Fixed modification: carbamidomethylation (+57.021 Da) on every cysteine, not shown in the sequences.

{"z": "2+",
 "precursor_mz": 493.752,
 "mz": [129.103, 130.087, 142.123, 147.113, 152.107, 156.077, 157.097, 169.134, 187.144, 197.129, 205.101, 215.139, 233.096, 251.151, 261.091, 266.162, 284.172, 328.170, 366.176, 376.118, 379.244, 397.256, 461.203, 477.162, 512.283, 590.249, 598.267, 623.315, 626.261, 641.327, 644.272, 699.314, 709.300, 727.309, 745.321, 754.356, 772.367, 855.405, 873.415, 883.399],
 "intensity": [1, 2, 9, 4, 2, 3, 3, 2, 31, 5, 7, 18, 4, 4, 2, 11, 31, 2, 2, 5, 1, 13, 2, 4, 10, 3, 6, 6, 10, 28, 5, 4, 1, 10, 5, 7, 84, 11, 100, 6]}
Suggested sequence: ITMEDIHK
P(correct): 0.99
Mods: none
Molecular formula: C42H71N11O14S
Intensity explained: 85%
Bonds covered: 7 of 7
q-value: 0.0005
Annotation: 147.113 y1+, 284.172 y2+, 397.256 y3+, 512.283 y4+, 641.327 y5+, 772.367 y6+, 873.415 y7+, 215.139 b2+, 590.249 b5+, 129.103 y1-H2O+, 130.087 y1-NH3+, 266.162 y2-H2O+, 379.244 y3-H2O+, 623.315 y5-H2O+, 754.356 y6-H2O+, 855.405 y7-H2O+, 197.129 b2-H2O+, 328.170 b3-H2O+, 187.144 a2+, 205.101 int TM-CO, 233.096 int TM, 251.151 int IH, 261.091 int ME, 366.176 int DIH, 376.118 int MED

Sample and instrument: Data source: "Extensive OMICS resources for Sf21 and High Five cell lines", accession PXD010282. Species in the dataset: Spodoptera frugiperda and Trichoplusia ni. Experimental condition: strain: High Five; material: cells; extract: tryptic peptides, high pH reversed-phase prefractionated; method: MaxQuant Andromeda peak list, HCD FTMS. The sample was digested using trypsin. Fragment peaks have been charge-reduced to 1+ wherever their charge could be determined.